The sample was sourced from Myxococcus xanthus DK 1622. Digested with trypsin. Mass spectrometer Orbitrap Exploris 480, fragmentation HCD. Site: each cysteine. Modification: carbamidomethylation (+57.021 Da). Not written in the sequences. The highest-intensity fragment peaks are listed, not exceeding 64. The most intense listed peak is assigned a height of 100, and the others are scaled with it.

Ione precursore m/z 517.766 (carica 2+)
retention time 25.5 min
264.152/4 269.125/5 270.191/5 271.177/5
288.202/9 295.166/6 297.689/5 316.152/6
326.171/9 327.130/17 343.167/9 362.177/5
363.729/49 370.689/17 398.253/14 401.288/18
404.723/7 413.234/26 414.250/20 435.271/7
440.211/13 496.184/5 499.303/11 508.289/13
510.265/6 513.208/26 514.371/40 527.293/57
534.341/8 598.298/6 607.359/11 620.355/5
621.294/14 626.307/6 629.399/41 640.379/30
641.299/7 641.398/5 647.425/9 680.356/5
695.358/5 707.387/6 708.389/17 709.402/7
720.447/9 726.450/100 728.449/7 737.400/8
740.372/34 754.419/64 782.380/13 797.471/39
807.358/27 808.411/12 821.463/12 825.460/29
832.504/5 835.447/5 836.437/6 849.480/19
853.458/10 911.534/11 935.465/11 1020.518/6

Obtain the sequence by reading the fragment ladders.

The precursor has m/z 517.766 and charge 2+, which gives a neutral mass of 1033.517 Da.

y fragments, read from the C-terminus, starting with one water and one proton (19.018):
y2 295.166: +276.148 = a gap that could be L/I + Y
y 621.294: +326.128 = maybe Y + Y
y 807.358: +186.064 = W
y 935.465: +128.107 = K
Last y ion to whole peptide (MH+): 99.06 = V

b ladder from the N-terminus, baseline proton = 1.007:
b 414.250: +413.243 = unidentified residues
b 740.372: +326.122 = maybe Y + Y
b 853.458: +113.086 = L/I
From the last b ion to the whole peptide (MH+ - H2O): 163.06 = Y

What the steps support is VKW[326.122]LY; they leave the rest open. Any L could be I.

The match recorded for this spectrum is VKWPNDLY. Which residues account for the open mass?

PND accounts for the 326.122 gap (calc. 326.123).
Peptide mass: 1033.523 Da (calculated).

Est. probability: 98%
Marked peaks: y2+ = 295.17; b6-NH3++ = 362.18; b6++ = 370.69; b3+ = 414.25; y5+ = 621.29; b6+ = 740.37; y6+ = 807.36; a7+ = 825.46; b7-H2O+ = 835.45; b7-NH3+ = 836.44; b7+ = 853.46; y7+ = 935.47